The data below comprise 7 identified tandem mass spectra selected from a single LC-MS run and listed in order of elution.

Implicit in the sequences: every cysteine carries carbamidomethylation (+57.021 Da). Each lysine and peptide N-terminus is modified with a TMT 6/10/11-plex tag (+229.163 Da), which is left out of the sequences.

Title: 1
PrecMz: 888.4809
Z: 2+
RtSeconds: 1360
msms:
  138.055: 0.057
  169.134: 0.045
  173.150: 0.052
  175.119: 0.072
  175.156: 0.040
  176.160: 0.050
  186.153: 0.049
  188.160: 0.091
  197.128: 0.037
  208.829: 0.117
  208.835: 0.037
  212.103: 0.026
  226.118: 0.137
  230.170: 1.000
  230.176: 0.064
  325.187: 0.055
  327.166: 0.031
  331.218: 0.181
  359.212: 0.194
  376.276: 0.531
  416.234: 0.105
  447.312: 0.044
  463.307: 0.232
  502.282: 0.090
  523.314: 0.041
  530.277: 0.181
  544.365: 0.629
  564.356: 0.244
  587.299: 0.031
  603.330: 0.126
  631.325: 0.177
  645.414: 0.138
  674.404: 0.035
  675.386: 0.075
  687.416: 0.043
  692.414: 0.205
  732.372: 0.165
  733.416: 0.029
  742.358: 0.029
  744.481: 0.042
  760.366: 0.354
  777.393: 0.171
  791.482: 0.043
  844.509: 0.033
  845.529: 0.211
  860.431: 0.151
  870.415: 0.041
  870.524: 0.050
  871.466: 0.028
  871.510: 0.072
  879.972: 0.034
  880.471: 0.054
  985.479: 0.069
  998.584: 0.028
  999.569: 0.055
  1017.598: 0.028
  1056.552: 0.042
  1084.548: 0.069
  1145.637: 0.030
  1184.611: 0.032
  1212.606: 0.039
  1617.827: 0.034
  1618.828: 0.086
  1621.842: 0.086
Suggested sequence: EGNTEQPVQTSK
Confidence: near certain
Source protein: REST corepressor 3 (RCOR3, Q9P2K3)
Species: Homo sapiens
Fragment assignments:
169.134,PV-CO internal
197.128,PV internal
226.118,QP internal
230.170,intact tag
325.187,QPV internal
331.218,a1
359.212,b1
376.276,y1
416.234,b2
463.307,y2
502.282,a3
530.277,b3
564.356,y3
603.330,a4
631.325,b4
674.404,y4-H2O
675.386,y4-NH3
692.414,y4
732.372,a5
742.358,b5-H2O
760.366,b5
791.482,y5
870.415,b6-H2O
870.524,y6-H2O
871.510,y6-NH3
879.972,precursor-NH3²⁺
880.471,precursor-NH3²⁺ M+1
985.479,b7
998.584,y7-H2O
999.569,y7-NH3
1056.552,a8
1084.548,b8
1145.637,y8
1184.611,a9
1212.606,b9

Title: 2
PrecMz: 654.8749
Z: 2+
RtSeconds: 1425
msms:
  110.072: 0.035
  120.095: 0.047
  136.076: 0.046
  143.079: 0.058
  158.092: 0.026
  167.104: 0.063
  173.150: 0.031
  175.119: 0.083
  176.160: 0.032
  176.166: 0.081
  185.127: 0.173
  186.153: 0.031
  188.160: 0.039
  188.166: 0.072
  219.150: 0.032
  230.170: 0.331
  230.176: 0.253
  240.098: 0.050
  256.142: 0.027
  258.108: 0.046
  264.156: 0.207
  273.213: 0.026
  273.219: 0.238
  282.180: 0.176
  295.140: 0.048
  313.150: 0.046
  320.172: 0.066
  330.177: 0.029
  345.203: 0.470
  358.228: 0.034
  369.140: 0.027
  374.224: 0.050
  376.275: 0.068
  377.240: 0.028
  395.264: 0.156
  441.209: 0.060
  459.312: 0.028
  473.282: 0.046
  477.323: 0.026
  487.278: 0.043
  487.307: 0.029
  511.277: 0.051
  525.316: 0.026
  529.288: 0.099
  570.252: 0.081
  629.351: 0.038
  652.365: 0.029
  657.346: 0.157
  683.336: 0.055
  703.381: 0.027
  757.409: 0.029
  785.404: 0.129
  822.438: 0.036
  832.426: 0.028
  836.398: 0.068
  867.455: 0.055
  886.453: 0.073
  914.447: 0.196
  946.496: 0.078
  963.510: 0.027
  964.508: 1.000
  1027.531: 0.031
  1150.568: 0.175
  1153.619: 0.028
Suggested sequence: GSISEETK
Confidence: very likely
Source protein: Calcineurin-binding protein cabin-1 (CABIN1, Q9Y6J0)
Species: Homo sapiens
Fragment assignments:
230.170,intact tag
374.224,b2
376.275,y1
459.312,a3
477.323,y2
487.307,b3
703.381,b5
822.438,y5
832.426,b6

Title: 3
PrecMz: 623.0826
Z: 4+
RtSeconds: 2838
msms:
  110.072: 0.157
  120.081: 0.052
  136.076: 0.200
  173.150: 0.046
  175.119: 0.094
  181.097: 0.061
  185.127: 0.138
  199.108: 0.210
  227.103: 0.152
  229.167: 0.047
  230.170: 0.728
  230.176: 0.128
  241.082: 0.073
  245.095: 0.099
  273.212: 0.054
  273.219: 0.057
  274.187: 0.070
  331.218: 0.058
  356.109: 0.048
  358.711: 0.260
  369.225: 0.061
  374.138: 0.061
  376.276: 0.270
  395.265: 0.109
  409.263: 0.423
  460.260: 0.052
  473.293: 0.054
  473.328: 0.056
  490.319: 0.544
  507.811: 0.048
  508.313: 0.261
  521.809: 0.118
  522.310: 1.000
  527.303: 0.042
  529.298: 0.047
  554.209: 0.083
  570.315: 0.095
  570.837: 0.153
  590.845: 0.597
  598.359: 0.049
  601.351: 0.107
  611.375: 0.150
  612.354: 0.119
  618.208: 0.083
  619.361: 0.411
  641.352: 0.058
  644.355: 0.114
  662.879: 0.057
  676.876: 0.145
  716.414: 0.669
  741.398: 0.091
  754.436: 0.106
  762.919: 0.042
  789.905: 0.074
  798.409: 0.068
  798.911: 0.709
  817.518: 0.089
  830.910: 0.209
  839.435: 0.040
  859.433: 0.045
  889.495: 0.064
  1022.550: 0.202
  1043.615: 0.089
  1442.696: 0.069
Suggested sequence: ETKPEPM(ox)EEDLPENK
Confidence: near certain
Source protein: Stress-induced-phosphoprotein 1 (STIP1, P31948)
Species: Homo sapiens
Fragment assignments:
199.108,PE-CO internal
227.103,PE internal
230.170,intact tag
245.095,PM(ox) internal
331.218,a1
358.711,y4²⁺
374.138,EPM(ox) internal
376.276,y1
409.263,b3²⁺
460.260,b2
473.293,y2-NH3
490.319,y2
522.310,b5²⁺
570.837,b6²⁺
601.351,y3-H2O
618.208,PM(ox)EED internal
619.361,y3
644.355,b7²⁺
716.414,y4
817.518,b3
830.910,b10²⁺
1043.615,b5

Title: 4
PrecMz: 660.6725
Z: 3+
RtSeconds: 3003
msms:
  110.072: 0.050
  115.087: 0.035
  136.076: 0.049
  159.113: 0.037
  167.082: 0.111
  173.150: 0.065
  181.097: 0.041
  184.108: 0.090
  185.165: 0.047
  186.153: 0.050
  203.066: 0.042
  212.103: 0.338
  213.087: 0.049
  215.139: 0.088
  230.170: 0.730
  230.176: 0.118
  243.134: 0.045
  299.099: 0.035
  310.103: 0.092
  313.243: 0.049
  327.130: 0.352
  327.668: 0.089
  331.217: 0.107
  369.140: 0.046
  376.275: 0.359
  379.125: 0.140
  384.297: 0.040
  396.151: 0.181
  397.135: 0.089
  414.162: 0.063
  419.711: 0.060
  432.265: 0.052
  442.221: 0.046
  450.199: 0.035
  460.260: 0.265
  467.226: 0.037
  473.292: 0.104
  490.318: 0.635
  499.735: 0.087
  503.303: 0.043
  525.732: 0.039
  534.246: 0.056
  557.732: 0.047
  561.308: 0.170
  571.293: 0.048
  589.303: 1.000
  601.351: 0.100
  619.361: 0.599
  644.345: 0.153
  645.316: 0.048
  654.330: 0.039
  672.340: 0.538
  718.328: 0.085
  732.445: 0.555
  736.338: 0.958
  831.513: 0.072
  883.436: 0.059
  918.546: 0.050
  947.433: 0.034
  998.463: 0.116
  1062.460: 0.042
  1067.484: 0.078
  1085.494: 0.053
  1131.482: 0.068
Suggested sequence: TEEM(ox)PNDSVLENK
Confidence: near certain
Source protein: Nuclear autoantigenic sperm protein (NASP, P49321)
Species: Homo sapiens
Fragment assignments:
184.108,PN-CO internal
203.066,DS internal
212.103,PN internal
215.139,LE-CO internal
230.170,intact tag
243.134,LE internal
327.130,PND internal
331.217,b1
376.275,y1
414.162,PNDS internal
432.265,a2
460.260,b2
473.292,y2-NH3
490.318,y2
561.308,a3
571.293,b3-H2O
589.303,b3
601.351,y3-H2O
619.361,y3
672.340,b4-CH4SO
718.328,b4-H2O
732.445,y4
736.338,b4
831.513,y5
883.436,b6-CH4SO
918.546,y6
947.433,b6
998.463,b7-CH4SO
1062.460,b7
1085.494,b8-CH4SO
1131.482,b8-H2O

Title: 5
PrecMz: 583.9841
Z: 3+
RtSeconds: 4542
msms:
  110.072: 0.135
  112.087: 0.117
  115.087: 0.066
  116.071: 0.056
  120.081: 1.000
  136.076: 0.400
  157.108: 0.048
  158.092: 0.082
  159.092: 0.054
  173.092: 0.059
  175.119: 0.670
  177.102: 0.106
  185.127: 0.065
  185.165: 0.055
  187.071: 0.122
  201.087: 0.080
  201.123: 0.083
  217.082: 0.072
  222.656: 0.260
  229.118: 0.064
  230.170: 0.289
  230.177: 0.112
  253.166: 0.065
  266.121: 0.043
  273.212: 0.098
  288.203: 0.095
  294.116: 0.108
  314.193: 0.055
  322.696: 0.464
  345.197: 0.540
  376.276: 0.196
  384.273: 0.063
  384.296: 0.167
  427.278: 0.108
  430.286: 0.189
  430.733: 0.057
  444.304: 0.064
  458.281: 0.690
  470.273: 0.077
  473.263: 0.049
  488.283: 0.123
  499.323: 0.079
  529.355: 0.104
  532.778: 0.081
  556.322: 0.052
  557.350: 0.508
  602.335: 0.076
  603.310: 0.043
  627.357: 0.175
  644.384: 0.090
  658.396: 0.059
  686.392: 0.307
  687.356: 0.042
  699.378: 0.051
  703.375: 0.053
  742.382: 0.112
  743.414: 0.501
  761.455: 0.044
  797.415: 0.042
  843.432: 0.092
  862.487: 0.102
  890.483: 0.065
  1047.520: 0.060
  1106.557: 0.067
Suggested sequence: DLVEGFTDAEIRR
Confidence: near certain
Source protein: Chromodomain-helicase-DNA-binding protein 2 (CHD2, O14647)
Species: Homo sapiens
Fragment assignments:
112.087,imm(R-NH3)
120.081,imm(F)
157.108,y1-H2O
158.092,y1-NH3
173.092,AE-CO internal
175.119,y1
187.071,EG internal
201.087,AE internal
201.123,VE-CO internal
217.082,TD internal
222.656,y3²⁺
229.118,VE internal
230.170,intact tag
314.193,y2-NH3
322.696,y5²⁺
345.197,b1
427.278,y3-NH3
430.286,a2
430.733,y7²⁺
444.304,y3
458.281,b2
470.273,AEIR internal
529.355,a3
532.778,y9²⁺
556.322,y4-NH3
557.350,b3
627.357,y5-NH3
644.384,y5
658.396,a4
686.392,b4
703.375,y12²⁺
742.382,y6-NH3
743.414,b5
843.432,y7-NH3
862.487,a6
890.483,b6
1047.520,y9-NH3
1106.557,b8

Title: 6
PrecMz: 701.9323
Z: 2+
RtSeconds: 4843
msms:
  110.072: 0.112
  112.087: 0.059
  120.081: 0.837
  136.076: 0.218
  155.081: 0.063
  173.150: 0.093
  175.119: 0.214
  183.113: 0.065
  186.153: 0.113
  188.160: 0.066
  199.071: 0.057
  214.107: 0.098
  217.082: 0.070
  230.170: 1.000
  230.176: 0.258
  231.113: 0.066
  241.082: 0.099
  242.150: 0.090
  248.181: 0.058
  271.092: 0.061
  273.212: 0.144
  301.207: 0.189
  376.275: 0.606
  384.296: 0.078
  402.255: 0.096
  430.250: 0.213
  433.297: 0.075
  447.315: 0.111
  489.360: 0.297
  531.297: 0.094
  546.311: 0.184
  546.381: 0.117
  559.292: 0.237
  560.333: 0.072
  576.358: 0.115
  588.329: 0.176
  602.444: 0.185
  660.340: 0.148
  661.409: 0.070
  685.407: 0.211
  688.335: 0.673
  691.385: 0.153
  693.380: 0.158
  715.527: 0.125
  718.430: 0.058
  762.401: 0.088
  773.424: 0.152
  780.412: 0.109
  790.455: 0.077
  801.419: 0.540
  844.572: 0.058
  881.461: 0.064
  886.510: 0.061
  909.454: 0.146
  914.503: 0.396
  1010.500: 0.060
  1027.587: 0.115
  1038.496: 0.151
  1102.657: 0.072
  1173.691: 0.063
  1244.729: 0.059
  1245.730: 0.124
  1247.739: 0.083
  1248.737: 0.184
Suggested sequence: AEEELLLK
Confidence: near certain
Source protein: MAP7 domain-containing protein 2 (MAP7D2, Q96T17)
Species: Homo sapiens
Fragment assignments:
230.170,intact tag
273.212,a1
301.207,b1
376.275,y1
402.255,a2
430.250,b2
489.360,y2
531.297,a3
559.292,b3
602.444,y3
660.340,a4
688.335,b4
715.527,y4
773.424,a5
801.419,b5
844.572,y5
886.510,a6
914.503,b6
1027.587,b7
1102.657,y7

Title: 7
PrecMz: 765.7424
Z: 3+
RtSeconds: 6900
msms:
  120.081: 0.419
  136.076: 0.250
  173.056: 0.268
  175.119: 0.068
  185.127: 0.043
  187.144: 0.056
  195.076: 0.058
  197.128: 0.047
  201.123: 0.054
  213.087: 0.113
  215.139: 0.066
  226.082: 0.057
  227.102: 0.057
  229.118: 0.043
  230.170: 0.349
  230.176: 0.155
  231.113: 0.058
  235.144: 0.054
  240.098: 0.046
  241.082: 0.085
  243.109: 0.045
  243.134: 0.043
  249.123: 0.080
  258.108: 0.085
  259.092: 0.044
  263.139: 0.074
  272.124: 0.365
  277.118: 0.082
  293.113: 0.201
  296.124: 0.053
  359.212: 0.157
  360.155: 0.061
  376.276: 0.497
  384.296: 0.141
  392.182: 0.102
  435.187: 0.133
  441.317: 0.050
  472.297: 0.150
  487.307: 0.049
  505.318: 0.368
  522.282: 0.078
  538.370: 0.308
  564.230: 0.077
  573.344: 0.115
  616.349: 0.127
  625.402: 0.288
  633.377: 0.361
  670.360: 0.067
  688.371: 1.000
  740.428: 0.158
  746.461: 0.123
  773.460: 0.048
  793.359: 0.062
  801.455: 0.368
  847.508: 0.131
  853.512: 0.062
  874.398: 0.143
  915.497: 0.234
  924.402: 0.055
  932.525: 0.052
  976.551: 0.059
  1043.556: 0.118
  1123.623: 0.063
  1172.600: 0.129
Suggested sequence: ELTDLNQEFETLQEK
Confidence: near certain
Source protein: Laminin subunit alpha-3 (LAMA3, Q16787)
Species: Homo sapiens
Fragment assignments:
120.081,imm(F)
187.144,LT-CO internal
197.128,LT-H2O internal
201.123,DL-CO internal
215.139,LT internal
229.118,DL internal
230.170,intact tag
240.098,QE-H2O internal
243.109,NQ internal
249.123,EF-CO internal
258.108,QE internal
277.118,EF internal
359.212,b1
376.276,y1
472.297,b2
487.307,y2-H2O
505.318,y2
573.344,b3
616.349,y3-NH3
633.377,y3
670.360,b4-H2O
688.371,b4
746.461,y4
773.460,a5
801.455,b5
847.508,y5
915.497,b6
976.551,y6
1043.556,b7
1123.623,y7
1172.600,b8

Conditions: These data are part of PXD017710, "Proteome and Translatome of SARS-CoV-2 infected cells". The specimen is from Homo sapiens. Sample details: run type: fraction series; material: cells; fraction: 2. Enzyme: trypsin. Instrument: Q Exactive HF (fragmentation by HCD).